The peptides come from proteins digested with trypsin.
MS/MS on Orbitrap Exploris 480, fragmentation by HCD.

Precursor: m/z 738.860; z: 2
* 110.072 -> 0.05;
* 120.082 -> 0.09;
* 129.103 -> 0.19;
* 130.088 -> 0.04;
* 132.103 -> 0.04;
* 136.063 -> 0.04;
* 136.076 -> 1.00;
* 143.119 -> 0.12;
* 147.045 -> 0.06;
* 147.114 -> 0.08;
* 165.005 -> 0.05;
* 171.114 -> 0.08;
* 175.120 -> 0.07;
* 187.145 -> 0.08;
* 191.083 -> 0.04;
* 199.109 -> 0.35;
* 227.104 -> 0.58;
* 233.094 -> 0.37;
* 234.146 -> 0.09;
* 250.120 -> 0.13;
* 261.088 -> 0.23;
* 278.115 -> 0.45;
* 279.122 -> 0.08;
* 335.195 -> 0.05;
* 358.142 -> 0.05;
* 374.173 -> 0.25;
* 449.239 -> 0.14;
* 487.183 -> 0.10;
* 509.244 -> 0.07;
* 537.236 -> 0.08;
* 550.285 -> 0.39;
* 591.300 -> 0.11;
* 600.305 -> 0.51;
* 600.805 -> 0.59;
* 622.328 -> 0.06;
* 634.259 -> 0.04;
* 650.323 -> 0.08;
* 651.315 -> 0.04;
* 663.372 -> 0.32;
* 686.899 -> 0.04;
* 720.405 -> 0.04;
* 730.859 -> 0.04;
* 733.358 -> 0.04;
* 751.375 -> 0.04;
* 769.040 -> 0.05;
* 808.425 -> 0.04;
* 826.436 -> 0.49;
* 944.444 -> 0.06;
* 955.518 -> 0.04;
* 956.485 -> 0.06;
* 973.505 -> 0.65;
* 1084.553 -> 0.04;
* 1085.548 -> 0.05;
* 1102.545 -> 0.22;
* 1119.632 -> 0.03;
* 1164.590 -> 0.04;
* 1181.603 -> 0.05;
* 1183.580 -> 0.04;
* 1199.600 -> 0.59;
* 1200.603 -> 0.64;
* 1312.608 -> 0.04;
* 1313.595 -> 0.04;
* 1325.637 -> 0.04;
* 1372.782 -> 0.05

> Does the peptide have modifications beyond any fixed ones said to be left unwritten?
None.

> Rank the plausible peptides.
YNPEFYLTNTSK
ID confidence: 99%

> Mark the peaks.
136.076	imm. Y
973.505	y8
1200.603	y10+i
600.805	y10^2+i
1199.600	y10
227.104	PE internal
600.305	y10^2
826.436	y7
278.115	b2
550.285	y5
199.109	PE-CO internal
663.372	y6
374.173	PEF internal
261.088	b2-NH3
1102.545	y9
129.103	y1-H2O
449.239	y4
250.120	a2
591.300	y10-H2O^2
487.183	b4-NH3
120.082	imm. F
234.146	y2
147.114	y1
537.236	PEFY internal
650.323	PEFYL internal
956.485	y8-NH3
335.195	y3
358.142	b3-NH3
751.375	PEFYLT internal
130.088	y1-NH3
634.259	b5-NH3
808.425	y7-H2O